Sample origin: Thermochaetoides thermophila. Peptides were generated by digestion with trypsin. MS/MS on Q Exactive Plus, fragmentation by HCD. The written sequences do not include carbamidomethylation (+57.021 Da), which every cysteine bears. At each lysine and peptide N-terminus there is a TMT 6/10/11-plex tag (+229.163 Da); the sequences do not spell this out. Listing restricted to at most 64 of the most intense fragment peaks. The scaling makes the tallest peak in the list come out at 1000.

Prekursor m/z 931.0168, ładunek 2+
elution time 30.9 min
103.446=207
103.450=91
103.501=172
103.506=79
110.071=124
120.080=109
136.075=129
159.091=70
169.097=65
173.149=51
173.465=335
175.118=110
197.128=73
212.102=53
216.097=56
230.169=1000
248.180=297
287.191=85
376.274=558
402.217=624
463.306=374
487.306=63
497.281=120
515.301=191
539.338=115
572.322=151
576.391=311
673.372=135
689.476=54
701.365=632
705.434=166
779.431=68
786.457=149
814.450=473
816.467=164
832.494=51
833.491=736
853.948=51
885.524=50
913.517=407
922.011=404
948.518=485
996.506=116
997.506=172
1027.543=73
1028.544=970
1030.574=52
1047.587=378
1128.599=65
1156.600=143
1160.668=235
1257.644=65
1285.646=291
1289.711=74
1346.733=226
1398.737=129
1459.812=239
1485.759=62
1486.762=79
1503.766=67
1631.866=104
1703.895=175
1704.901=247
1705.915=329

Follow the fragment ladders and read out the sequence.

Precursor neutral mass is 1860.019 Da (m/z 931.0168, charge state 2+).

The y series goes from the C-terminus, and its starting value is water plus a proton (19.018):
y1 376.274: +357.256 = K(+229.16)
y2 463.306: +87.032 = S
y3 576.391: +113.085 = L/I
y4 705.434: +129.043 = E
y5 833.491: +128.057 = Q
y6 948.518: +115.027 = D
y7 1047.587: +99.069 = V
y8 1160.668: +113.081 = L/I
y9 1289.711: +129.043 = E
y10 1346.733: +57.022 = G
y11 1459.812: +113.079 = L/I
Gap between the last y ion and the whole peptide (MH+): 401.21 = a gap (could be D + G, after taking off the terminal +229.16, in either order)

b-ion ladder, read starting at the N-terminus, from a single proton (1.007):
b1 287.191: +286.184 = G with the terminal +229.16
b2 402.217: +115.026 = D
b3 515.301: +113.084 = L/I
b4 572.322: +57.021 = G
b5 701.365: +129.043 = E
b6 814.450: +113.085 = L/I
b7 913.517: +99.067 = V
b8 1028.544: +115.027 = D
b9 1156.600: +128.056 = Q
b10 1285.646: +129.046 = E
b11 1398.737: +113.091 = L/I
b12 1485.759: +87.022 = S
Step from the final b ion to the whole peptide (MH+ - H2O): 357.26 = K(+229.16)

Record: peptide GDLGEIVDQELSK, matched; mass 1860.025 Da, calculated. The steps do not tell L from I, so the letters chosen there are not shown by the ladders.

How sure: 0.99
Marked peaks: 230.169 whole tag, 1028.544 b8+, 833.491 y5+, 701.365 b5+, 402.217 b2+, 376.274 y1+, 948.518 y6+, 814.450 b6+, 913.517 b7+, 922.011 p-H2O++, 1047.587 y7+, 463.306 y2+, 576.391 y3+, 1285.646 b10+, 1459.812 y11+, 1160.668 y8+, 1346.733 y10+, 515.301 b3+, 705.434 y4+, 816.467 y5-NH3+, 572.322 b4+, 786.457 a6+, 1156.600 b9+, 673.372 a5+, 1398.737 b11+, 287.191 b1+, 1486.762 b12+ iso1, 1289.711 y9+, 1257.644 a10+, 487.306 a3+, 1485.759 b12+, 885.524 a7+